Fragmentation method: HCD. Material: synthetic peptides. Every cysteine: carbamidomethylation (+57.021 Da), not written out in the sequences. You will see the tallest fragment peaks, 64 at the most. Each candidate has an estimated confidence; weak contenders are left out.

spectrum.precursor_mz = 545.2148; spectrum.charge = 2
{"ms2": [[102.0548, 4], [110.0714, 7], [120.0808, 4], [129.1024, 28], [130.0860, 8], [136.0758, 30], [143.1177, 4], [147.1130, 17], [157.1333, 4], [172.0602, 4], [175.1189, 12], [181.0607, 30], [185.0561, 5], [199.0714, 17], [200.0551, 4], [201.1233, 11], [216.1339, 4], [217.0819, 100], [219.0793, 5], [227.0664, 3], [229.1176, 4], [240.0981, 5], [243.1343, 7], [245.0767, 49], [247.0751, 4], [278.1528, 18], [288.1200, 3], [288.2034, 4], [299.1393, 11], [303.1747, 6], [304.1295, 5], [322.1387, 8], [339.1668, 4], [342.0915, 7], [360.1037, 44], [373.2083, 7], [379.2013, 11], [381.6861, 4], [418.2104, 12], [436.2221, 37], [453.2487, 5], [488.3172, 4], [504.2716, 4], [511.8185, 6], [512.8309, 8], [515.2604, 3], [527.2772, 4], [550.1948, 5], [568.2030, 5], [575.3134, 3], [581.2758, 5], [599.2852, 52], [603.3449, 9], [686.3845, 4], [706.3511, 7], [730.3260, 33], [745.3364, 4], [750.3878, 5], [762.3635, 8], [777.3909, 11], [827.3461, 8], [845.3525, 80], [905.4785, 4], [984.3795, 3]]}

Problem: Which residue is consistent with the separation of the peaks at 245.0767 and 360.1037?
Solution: It works out to 115.0270, which fits aspartate (D) (residue mass 115.0269).

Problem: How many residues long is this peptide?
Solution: Its length is 9 residues.

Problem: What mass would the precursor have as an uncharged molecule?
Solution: 1088.415 Da = 2 × (m/z − 1.00728).

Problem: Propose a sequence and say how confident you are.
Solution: DEDMYGTMK
Confidence: 99%

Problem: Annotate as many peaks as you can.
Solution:
* 102.0548 = imm E
* 129.1024 = y1-H2O
* 130.0860 = y1-NH3
* 136.0758 = imm Y
* 147.1130 = y1
* 217.0819 = a2
* 219.0793 = DM-CO internal
* 227.0664 = b2-H2O
* 245.0767 = b2
* 247.0751 = DM internal
* 278.1528 = y2
* 304.1295 = YGT-H2O internal
* 322.1387 = YGT internal
* 342.0915 = b3-H2O
* 360.1037 = b3
* 379.2013 = y3
* 418.2104 = y4-H2O
* 436.2221 = y4
* 581.2758 = y5-H2O
* 599.2852 = y5
* 730.3260 = y6
* 827.3461 = y7-H2O
* 845.3525 = y7

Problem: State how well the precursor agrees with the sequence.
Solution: m/z (calc) = 545.2150; error = -0.4 ppm.

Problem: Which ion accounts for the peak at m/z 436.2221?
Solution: m/z 436.2221 represents y4, namely the last 4 residues (GTMK), charge 1+.

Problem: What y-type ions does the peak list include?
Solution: y1, y2, y3, y4, y5, y6 and y7.

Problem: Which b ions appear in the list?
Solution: b2 and b3.